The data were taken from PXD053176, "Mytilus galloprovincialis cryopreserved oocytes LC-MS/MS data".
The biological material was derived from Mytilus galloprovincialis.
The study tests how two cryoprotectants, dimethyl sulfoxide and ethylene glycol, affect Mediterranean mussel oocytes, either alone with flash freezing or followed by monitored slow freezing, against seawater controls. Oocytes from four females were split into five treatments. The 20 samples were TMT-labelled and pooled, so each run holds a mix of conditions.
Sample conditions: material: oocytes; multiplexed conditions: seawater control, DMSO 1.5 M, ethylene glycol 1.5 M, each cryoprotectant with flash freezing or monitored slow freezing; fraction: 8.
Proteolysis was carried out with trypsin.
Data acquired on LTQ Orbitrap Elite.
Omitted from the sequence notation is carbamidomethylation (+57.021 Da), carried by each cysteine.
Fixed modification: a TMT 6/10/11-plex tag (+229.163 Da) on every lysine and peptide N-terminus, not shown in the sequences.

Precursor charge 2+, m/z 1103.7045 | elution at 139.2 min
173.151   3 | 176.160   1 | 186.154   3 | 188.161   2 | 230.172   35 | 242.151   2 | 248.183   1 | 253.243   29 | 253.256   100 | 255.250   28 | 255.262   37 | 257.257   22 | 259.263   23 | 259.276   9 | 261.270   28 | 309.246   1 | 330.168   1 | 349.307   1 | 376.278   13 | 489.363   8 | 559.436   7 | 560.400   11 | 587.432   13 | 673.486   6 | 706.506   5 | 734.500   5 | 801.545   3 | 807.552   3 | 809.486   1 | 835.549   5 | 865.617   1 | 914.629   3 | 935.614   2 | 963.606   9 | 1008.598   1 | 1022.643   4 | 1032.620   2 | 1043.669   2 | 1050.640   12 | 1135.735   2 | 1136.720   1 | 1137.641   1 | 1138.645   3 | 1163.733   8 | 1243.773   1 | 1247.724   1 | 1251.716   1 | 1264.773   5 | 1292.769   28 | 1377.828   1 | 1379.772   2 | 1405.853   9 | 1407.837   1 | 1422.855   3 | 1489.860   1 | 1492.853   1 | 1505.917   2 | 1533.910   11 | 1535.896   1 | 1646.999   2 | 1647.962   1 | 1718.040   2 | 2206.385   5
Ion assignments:
- 376.278: y1 +K
- 489.363: y2 +L
- 560.400: y3 +A
- 673.486: y4 +I
- 801.545: y5 +Q
- 914.629: y6 +L
- 1043.669: y7 +E
- 587.432: b1 +K
- 734.500: b2 +F
- 835.549: b3 +T
- 963.606: b4 +Q
- 1050.640: b5 +S
- 1163.733: b6 +I
- 1292.769: b7 +E
- 1405.853: b8 +L
- 1533.910: b9 +Q
- 1646.999: b10 +I
- 1718.040: b11 +A
- 559.436: a1
- 706.506: a2
- 807.552: a3
- 935.614: a4
- 1022.643: a5
- 1135.735: a6
- 1264.773: a7
- 1505.917: a9
- 2206.385: precursor
- 330.168: internal SIE
- 230.172: cleaved tag
Best hit: KFTQSIELQIALK
Chance of being right: 99%
Modifications: only the fixed ones | Chemical formula: C94[13C]12H179N20[15N]3O26 | Error: +10.8 ppm | Backbone bonds with an ion: 12 of 12 | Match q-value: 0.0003 | From protein: Large ribosomal subunit protein uL1 (MGAL_10B054213, A0A8B6CGB4) | Protein positions: 197-209 | Observed mass: 2205.394 Da